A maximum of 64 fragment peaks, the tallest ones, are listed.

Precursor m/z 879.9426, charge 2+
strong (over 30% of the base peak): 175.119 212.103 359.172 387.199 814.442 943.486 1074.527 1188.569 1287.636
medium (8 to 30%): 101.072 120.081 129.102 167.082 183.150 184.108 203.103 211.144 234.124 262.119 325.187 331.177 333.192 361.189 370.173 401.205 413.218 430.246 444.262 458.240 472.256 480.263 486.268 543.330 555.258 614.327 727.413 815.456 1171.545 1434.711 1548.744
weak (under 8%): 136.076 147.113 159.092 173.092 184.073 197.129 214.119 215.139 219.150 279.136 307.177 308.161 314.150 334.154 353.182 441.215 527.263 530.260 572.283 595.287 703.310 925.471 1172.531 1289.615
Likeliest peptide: IPNFVNMESLQVPDR (99%)
Mods: none
Molecular formula: C77H123N21O24S
Monoisotopic mass: 1757.8771 Da
Error: -3.6 ppm
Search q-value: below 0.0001
From protein: Saccharopine dehydrogenase [NAD(+), L-lysine-forming] (lys-4, Q7SFX6)
Position in protein: 253-267
Taxon: Neurospora crassa
Measured neutral mass: 1757.871 Da
Labelled peaks: 101.072 (imm(Q)), 120.081 (imm(F)), 175.119 (y(1)), 183.150 (a(2)), 184.108 (internal PN-CO), 197.129 (internal VP), 211.144 (b(2)), 212.103 (internal PN), 214.119 (internal VN), 234.124 (internal NF-CO), 262.119 (internal NF), 307.177 (b(3)-H2O), 308.161 (b(3)-NH3), 325.187 (b(3)), 359.172 (internal PNF), 361.189 (internal NFV), 370.173 (y(3)-NH3), 387.199 (y(3)), 444.262 (a(4)), 458.240 (internal PNFV), 472.256 (b(4)), 486.268 (y(4)), 572.283 (internal PNFVN), 614.327 (y(5)), 727.413 (y(6)), 814.442 (y(7)), 925.471 (y(8)-H2O), 943.486 (y(8)), 1074.527 (y(9)), 1171.545 (y(10)-NH3), 1188.569 (y(10)), 1287.636 (y(11)), 1434.711 (y(12)), 1548.744 (y(13))

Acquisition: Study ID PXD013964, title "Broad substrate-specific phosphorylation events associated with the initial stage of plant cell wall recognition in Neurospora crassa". Taxon: Neurospora crassa. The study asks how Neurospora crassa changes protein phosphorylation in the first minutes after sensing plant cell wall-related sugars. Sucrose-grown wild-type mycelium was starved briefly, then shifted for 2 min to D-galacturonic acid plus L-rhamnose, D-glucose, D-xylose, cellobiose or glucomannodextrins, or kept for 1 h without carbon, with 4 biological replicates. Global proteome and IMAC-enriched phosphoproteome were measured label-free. Conditions of this sample: strain: FGSC 2489; genotype: wild type; medium: Vogel's salts, pre-grown on 2% sucrose; treatment: D-galacturonic acid + L-rhamnose; dose: 1 mM each; time: 2 minute. Proteins were cut into peptides with trypsin. Instrument for these spectra: Q Exactive.